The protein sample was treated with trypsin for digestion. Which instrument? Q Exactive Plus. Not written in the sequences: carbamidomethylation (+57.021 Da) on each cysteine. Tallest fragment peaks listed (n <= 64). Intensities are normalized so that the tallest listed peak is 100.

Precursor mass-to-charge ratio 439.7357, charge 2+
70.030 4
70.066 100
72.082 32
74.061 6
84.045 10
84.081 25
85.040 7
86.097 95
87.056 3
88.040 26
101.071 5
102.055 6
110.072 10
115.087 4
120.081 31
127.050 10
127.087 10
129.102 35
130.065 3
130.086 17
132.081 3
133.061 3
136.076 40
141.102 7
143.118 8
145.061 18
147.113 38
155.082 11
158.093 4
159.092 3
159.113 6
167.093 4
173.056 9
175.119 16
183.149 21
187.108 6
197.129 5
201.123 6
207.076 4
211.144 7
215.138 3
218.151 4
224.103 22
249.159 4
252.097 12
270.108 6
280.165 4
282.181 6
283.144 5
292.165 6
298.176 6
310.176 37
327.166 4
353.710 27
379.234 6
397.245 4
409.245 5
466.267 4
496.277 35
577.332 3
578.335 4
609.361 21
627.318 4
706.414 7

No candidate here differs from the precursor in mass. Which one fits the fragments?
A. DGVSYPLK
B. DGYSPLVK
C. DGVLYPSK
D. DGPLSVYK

D. b and y ions with a match: 4 for A, 4 for B, 4 for C and 9 for D.

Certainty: 99%
Annotated peaks:
70.066 → P immonium
86.097 → L/I immonium
136.076 → Y immonium
147.113 → y1
310.176 → y2
496.277 → y4
129.102 → y1-H2O
72.082 → V immonium
353.710 → y6++
88.040 → a1
84.081 → K-NH3 immonium
183.149 → internal-PL-CO
609.361 → y5
145.061 → a2
130.086 → y1-NH3
252.097 → b3-H2O
155.082 → internal-GP
127.087 → internal-GP-CO
173.056 → b2
211.144 → internal-PL
706.414 → y6
270.108 → b3
187.108 → internal-SV
159.113 → internal-SV-CO
292.165 → y2-H2O
298.176 → internal-PLS
201.123 → internal-LS
409.245 → y3
280.165 → internal-PLS-H2O
397.245 → internal-PLSV